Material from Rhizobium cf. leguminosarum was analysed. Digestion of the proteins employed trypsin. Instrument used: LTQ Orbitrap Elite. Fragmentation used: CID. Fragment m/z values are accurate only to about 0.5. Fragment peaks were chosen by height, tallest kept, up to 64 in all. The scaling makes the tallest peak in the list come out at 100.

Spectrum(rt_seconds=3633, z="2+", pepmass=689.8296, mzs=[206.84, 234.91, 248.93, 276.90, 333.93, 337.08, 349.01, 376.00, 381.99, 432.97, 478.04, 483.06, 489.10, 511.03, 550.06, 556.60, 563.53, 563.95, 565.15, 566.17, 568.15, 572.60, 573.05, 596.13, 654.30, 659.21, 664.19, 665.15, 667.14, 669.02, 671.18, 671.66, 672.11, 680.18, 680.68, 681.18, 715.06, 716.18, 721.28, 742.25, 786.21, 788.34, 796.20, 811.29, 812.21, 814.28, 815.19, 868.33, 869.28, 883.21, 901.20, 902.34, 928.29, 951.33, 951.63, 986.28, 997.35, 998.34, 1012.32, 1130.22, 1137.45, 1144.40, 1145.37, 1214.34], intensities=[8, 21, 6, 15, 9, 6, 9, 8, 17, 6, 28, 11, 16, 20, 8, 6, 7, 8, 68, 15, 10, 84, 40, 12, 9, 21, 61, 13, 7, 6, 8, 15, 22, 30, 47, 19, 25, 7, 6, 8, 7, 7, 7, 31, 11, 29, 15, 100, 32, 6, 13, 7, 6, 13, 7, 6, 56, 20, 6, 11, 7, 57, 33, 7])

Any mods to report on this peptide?
No reportable modification.

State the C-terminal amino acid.
It is lysine (K).

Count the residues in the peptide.
Length: 12 residues.

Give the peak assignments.
a2 at 206.84, b2 at 234.91, y3 at 349.01, b3 at 381.99, y4 at 478.04, a4 at 483.06, b4 at 511.03, b5-H2O at 550.06, y5 at 565.15, y5 M+1 at 566.17, b5 at 568.15, y10²⁺ at 572.60, y11²⁺ at 654.30, y6 at 664.19, y6 M+1 at 665.15, precursor-H2O²⁺ at 680.68, b6 at 715.06, b6 M+1 at 716.18, a7 at 786.21, b7-H2O at 796.20, y7 at 811.29, y7 M+1 at 812.21, b7 at 814.28, b7 M+1 at 815.19, y8 at 868.33, y8 M+1 at 869.28, b8-H2O at 883.21, b8 at 901.20, b8 M+1 at 902.34, y9 at 997.35, y9 M+1 at 998.34, b9-H2O at 1012.32, y10 at 1144.40, y10 M+1 at 1145.37, b11-H2O at 1214.34

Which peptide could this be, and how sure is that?
AYFEGFVSETTK
Confidence: confident, 99%
Competing matches: -

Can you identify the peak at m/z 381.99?
The m/z 381.99 peak is b3, meaning the first 3 residues (AYF), charge 1+.

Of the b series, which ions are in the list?
b2, b3, b4, b5, b6, b7 and b8.